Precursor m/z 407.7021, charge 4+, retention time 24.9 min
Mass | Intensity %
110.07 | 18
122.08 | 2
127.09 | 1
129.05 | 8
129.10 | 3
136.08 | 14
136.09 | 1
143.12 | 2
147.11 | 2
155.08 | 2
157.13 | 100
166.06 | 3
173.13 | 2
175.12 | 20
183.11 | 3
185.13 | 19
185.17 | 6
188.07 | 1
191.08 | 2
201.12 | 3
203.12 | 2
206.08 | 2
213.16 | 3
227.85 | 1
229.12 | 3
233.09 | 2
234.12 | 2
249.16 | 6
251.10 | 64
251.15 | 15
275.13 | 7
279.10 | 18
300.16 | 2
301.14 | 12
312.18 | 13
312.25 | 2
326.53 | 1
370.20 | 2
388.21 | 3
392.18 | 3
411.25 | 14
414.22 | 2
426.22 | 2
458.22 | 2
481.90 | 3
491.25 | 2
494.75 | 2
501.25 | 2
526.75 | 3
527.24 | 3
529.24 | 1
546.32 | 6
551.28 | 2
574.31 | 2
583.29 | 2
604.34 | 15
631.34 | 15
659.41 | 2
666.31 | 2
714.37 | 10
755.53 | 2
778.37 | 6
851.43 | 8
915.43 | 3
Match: ALDYIHHM[+15.9949]GYVHR (confident, 99%)
Molecular formula: C73H106N22O19S
Theoretical neutral mass: 1626.7725 Da
Explained intensity: 77%
Bond coverage: 11 of 12
Protein: STE20-related kinase adapter protein alpha (STRADA, Q7RTN6)
Taxon: Homo sapiens
Measured neutral mass: 1626.779 Da
Annotation: y1 175.12, y2 312.18, y3 411.25, y4 574.31, y5 631.34, y6 778.37, y7 915.43, y7++ 458.22, y8++ 526.75, y9++ 583.29, y11+++ 481.90, b2 185.13, b3 300.16, y6-CH4SO 714.37, y7-CH4SO 851.43, y7-CH4SO++ 426.22, a2 157.13, int(LD-CO) 201.12, int(LD) 229.12, int(DY-CO) 251.10, int(IH) 251.15, int(HH) 275.13, int(DY) 279.10, int(IHH) 388.21, int(LDY) 392.18, int(YIH) 414.22, int(DYIH) 529.24, Imm-H 110.07, Imm-Y 136.08

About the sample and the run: The sample was prepared from Homo sapiens. Peptides were produced with trypsin as the protease. Note that fragmentation was by HCD.